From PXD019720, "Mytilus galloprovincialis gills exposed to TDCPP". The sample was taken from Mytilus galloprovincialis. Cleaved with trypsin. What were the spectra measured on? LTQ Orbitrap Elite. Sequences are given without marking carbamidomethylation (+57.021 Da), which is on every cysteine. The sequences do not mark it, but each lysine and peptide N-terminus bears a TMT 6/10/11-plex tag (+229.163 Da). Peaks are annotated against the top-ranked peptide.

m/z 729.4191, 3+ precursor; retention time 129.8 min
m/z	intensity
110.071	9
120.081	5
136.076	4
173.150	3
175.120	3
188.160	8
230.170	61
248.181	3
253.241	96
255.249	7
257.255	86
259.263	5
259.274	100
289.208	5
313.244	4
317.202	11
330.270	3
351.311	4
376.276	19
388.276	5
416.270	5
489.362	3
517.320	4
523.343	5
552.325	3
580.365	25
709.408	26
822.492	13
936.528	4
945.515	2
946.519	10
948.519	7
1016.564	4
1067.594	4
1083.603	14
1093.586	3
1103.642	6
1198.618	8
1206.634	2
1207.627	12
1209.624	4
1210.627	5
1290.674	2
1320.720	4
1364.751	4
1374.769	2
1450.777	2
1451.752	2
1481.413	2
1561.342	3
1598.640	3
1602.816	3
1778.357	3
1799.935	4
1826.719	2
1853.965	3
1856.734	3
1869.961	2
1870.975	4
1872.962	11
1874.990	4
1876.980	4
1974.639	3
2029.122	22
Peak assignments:
mz,ion
120.081,Imm-F
230.170,tag ion
289.208,a_1
317.202,b_1
376.276,y_1
388.276,a_2
416.270,b_2
517.320,b_3
523.343,y_2
552.325,b_6(2+)
580.365,y_3
709.408,y_4
822.492,y_5
936.528,y_6
1083.603,y_7
1103.642,b_6
1198.618,y_8
1364.751,b_8
Peptide call: SVTNKDFNIEGFK, 0.99
Monoisotopic mass: 2185.2352 Da | Error: +0.1 ppm | Explained intensity: 31% | Cleavages seen: 11 of 12 | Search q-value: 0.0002 | Measured neutral mass: 2185.235 Da